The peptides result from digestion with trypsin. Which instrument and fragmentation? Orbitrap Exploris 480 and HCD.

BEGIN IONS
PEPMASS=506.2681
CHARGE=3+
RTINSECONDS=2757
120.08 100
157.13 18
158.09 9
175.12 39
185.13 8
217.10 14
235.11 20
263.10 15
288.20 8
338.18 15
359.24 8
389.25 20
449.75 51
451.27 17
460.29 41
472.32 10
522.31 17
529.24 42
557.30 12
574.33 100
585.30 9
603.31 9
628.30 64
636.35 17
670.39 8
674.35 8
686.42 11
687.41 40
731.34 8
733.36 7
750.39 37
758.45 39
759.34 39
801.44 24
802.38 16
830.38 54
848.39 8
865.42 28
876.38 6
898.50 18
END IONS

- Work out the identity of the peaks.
  y1: 175.12
y2: 288.20
y3: 389.25
y4: 460.29
y5: 574.33
y6: 687.41
y7: 758.45
b4: 529.24
b5: 628.30
b6: 759.34
b7: 830.38
y1-NH3: 158.09
y5-NH3: 557.30
y6-NH3: 670.39
int. AL-CO: 157.13
int. AL: 185.13

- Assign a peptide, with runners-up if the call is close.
  1. QREDVMALNATLR, probability 99%

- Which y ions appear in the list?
  y1, y2, y3, y4, y5, y6 and y7.